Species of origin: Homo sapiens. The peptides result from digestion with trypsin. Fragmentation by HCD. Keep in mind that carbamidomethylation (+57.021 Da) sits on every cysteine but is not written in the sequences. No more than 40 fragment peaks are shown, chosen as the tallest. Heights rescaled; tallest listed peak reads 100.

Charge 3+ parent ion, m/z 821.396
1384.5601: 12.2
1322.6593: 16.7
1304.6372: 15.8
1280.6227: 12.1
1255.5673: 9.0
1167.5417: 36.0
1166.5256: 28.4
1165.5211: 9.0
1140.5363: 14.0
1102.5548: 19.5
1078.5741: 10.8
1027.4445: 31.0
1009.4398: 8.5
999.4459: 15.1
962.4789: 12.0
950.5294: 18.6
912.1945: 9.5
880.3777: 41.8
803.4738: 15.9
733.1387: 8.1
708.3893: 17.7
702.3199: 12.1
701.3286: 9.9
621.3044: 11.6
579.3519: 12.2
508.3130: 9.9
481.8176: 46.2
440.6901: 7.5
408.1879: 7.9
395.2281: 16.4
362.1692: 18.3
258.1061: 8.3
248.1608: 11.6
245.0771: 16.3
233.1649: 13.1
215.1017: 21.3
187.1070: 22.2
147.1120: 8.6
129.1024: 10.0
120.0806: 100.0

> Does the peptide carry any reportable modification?
Yes. Reportable: acetylation on the N-terminus.

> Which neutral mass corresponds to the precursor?
2461.166 Da, which is the difference m/z − 1.00728 multiplied by 3.

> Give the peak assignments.
147.1120: y1
248.1608: y2
395.2281: y3
508.3130: y4
579.3519: y5
708.3893: y6
950.5294: y8
1078.5741: y9
1322.6593: y11
408.1879: b3
621.3044: b5
880.3777: b8
440.6901: b8++
1027.4445: b9
1140.5363: b10
1255.5673: b11
129.1024: y1-H2O
803.4738: y7-H2O
1304.6372: y11-H2O
1009.4398: b9-H2O
187.1070: internal DV-CO
215.1017: internal DV
245.0771: internal DE
258.1061: internal EQ
120.0806: imm(F)

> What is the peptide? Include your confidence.
1. (+42.01)-LHDVNSDGFLDEQELEALFTK (0.99)

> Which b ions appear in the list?
b3, b5, b8, b9, b10 and b11.

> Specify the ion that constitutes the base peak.
Ion imm(F) is the peak at m/z 120.0806: the immonium ion of phenylalanine.

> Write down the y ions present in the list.
y1, y2, y3, y4, y5, y6, y8, y9 and y11.